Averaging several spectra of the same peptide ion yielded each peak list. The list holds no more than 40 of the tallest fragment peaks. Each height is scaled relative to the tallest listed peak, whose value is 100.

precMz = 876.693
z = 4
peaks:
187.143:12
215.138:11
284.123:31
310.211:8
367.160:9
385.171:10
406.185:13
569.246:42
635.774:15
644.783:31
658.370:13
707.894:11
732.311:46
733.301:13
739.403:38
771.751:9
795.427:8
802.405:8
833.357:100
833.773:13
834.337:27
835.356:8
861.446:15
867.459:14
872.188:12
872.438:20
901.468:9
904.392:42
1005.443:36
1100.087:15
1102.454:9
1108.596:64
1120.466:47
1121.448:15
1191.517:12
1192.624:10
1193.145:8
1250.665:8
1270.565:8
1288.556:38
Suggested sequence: LTISKDTSKNQVVLKVTNMDPADTATYYC(cam)AR, probable
Share of listed intensity explained: 84%
Cleavages seen: 12 of 30
Fragment annotation:
* 187.143 = a2
* 215.138 = b2
* 284.123 = internal-DPA
* 310.211 = b3-H2O
* 385.171 = internal-PADT
* 406.185 = y3
* 569.246 = y4
* 635.774 = y11-H2O(2+)
* 644.783 = y11(2+)
* 658.370 = b6
* 707.894 = b13(2+)
* 732.311 = y5
* 739.403 = b20(3+)
* 771.751 = b21(3+)
* 795.427 = b22(3+)
* 833.357 = y6
* 833.773 = b23(3+)
* 867.459 = b24(3+)
* 872.188 = prec-H2O(4+)
* 872.438 = prec-NH3(4+)
* 904.392 = y7
* 1005.443 = y8
* 1100.087 = b20-NH3(2+)
* 1102.454 = y9-H2O
* 1108.596 = b20(2+)
* 1120.466 = y9
* 1191.517 = y10
* 1288.556 = y11

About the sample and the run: Fragmentation | HCD.